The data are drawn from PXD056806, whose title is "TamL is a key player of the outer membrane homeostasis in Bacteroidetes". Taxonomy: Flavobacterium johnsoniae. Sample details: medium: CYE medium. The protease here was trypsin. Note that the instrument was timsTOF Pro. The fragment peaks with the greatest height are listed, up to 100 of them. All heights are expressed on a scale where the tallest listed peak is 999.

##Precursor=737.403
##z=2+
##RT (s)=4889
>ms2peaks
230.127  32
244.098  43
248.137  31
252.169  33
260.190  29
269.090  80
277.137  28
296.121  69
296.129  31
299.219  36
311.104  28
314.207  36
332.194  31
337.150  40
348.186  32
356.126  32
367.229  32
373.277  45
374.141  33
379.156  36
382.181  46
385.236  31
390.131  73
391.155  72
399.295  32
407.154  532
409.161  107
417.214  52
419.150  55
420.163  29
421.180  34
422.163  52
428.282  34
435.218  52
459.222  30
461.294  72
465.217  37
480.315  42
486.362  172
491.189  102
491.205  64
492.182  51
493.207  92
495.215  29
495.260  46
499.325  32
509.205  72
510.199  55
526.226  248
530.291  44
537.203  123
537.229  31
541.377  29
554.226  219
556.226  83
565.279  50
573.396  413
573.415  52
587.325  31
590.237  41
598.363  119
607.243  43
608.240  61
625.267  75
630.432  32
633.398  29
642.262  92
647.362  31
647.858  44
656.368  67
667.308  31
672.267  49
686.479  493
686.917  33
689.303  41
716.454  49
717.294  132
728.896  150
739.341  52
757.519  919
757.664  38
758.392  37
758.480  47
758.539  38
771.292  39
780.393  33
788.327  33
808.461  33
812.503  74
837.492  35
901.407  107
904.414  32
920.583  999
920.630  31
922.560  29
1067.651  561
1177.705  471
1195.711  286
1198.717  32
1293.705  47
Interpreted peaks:
- 373.277: y3
- 486.362: y4
- 573.396: y5
- 686.479: y6
- 757.519: y7
- 920.583: y8
- 1067.651: y9
- 1195.711: y10
- 598.363: y10 2+
- 407.154: b3
- 554.226: b4
- 717.294: b5
- 788.327: b6
- 901.407: b7
- 1177.705: y10-H2O
- 1293.705: y11-NH3
- 647.362: y11-NH3 2+
- 390.131: b3-NH3
- 537.203: b4-NH3
- 771.292: b6-NH3
- 379.156: a3
- 526.226: a4
- 728.896: precursor-NH3 2+
- 314.207: LSL internal
- 495.260: FYAL internal
- 647.858: y11-NH3 2+ 13C
Putative peptide: YDQFYALSLILK
Certainty: high
PTMs: none | Elemental formula: C72H108N14O19 | Cleavages seen: 8 of 11 | Species: Flavobacterium johnsoniae | Observed mass: 1472.791 Da | Residues the ladder does not order: Y1-D2, I10-K12